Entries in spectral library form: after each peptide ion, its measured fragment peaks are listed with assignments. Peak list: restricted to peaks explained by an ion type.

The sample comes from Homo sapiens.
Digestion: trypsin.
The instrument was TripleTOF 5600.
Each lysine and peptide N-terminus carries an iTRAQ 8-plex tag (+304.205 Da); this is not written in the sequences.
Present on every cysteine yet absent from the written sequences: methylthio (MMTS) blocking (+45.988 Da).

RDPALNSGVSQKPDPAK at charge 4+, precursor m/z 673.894
288.675 = 25 = b2^2
305.210 = 21 = cleaved tag
310.212 = 5 = y3^2
358.720 = 15 = y4-H2O^2
429.258 = 10 = b5^2
451.315 = 27 = y1
461.305 = 9 = b1
486.278 = 10 = b6^2
522.343 = 8 = y2
529.798 = 10 = b7^2
549.302 = 6 = b8-H2O^2
576.346 = 27 = b2
601.389 = 5 = y3-H2O
619.408 = 100 = y3
621.362 = 5 = b12^3
642.858 = 2 = b10-NH3^2
692.049 = 9 = b14^3
716.427 = 5 = y4-H2O
739.937 = 5 = y8^2
744.420 = 8 = b4
831.479 = 18 = y5
857.512 = 7 = b5
971.551 = 5 = b6
1098.562 = 2 = b8-NH3
1115.616 = 22 = b8
1186.675 = 6 = a9
1214.663 = 2 = b9
1301.730 = 1 = b10
Estimated probability: 0.99

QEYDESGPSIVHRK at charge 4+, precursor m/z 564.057
102.055 = 12 = immonium E
110.072 = 9 = immonium H
136.077 = 100 = immonium Y
157.096 = 12 = internal-PS-CO
167.082 = 6 = internal-PS-H2O
185.094 = 5 = internal-PS
199.073 = 4 = internal-ES-H2O
217.083 = 9 = internal-ES
224.103 = 4 = internal-SGP-H2O
242.116 = 6 = internal-SGP
245.078 = 16 = internal-DE
251.100 = 4 = internal-YD-CO
279.097 = 16 = internal-YD
305.212 = 14 = cleaved tag
332.110 = 3 = internal-DES
372.739 = 4 = y3^2
380.908 = 3 = y7^3
405.277 = 10 = a1
422.279 = 10 = y4^2
433.271 = 77 = b1
451.315 = 15 = y1
478.818 = 4 = y5^2
534.315 = 14 = a2
545.287 = 8 = b2-NH3
562.316 = 77 = b2
590.375 = 4 = y8-H2O^2
725.377 = 16 = b3
727.445 = 4 = y3-NH3
744.479 = 5 = y3
840.409 = 24 = b4
969.446 = 8 = b5
1043.656 = 14 = y6
1140.707 = 4 = y7
1197.743 = 17 = y8
1284.770 = 14 = y9
1395.804 = 10 = y10-H2O
1528.834 = 14 = y11
Estimated probability: 0.99